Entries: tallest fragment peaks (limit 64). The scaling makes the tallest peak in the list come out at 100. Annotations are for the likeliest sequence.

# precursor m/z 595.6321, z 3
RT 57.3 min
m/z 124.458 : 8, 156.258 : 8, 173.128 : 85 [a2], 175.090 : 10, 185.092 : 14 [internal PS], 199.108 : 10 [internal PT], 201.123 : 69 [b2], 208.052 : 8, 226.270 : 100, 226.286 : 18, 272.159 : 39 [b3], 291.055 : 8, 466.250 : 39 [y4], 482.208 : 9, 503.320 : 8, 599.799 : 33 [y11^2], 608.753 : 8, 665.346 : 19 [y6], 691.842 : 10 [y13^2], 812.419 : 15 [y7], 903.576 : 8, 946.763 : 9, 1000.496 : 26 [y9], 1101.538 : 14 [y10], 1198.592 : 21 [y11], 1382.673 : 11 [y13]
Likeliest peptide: TVAMPSPTSTFAQPHGR (almost certain, 99%)
Modifications: none | Bonds covered: 9 of 16 | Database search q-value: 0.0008 | Organism: Chlamydomonas reinhardtii | Neutral mass: 1783.874 Da | Peptide ends: one end was not made by the enzyme

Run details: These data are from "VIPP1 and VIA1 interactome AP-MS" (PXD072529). Species listed for the study: Synechocystis sp. PCC 6803 and Chlamydomonas reinhardtii. Sample conditions: extract: co-immunoprecipitation eluate, in-gel trypsin digest. Proteolytic enzyme: trypsin. For these spectra the fragmentation method was HCD.